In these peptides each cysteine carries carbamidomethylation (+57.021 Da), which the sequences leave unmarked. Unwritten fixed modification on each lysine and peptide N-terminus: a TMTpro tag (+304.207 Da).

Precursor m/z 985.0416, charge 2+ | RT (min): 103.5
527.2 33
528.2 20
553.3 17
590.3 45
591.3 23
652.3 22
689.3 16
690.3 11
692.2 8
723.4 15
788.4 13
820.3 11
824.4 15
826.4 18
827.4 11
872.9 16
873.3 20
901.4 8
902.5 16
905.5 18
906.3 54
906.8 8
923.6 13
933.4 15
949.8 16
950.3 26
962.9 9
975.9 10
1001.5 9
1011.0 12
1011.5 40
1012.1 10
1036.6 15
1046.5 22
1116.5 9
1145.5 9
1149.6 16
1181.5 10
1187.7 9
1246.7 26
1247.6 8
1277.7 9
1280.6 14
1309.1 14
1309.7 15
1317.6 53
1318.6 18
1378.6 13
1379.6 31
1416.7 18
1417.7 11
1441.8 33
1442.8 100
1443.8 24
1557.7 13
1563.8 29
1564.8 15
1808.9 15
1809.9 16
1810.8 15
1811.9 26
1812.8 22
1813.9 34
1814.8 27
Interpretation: TFVATVLLQMEAEGR
Certainty: confident, 99%
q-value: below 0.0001; Measured neutral mass: 1968.069 Da; Residues whose order the peaks leave open: M10-R15
Matched peaks:
b2	553.3
b3	652.3
y6	692.2
b4	723.4
y7	820.3
b5	824.4
b6-H2O	905.5
b6	923.6
y8	933.4
precursor-H2O²⁺	975.9
b7	1036.6
y9	1046.5
y10	1145.5
b8	1149.6
y11	1246.7
y11+i	1247.6
b9	1277.7
y12	1317.6
y12+i	1318.6
y13	1416.7
y13+i	1417.7
y14	1563.8
y14+i	1564.8

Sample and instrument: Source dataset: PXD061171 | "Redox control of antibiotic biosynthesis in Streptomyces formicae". The origin of the sample is Streptomyces formicae. The sample: material: whole-cell biomass; medium: SFM agar; time: 5 days growth. enzyme=trypsin. Recorded with CID fragmentation (instrument: Orbitrap Eclipse). Fragment m/z values are accurate only to about 0.5.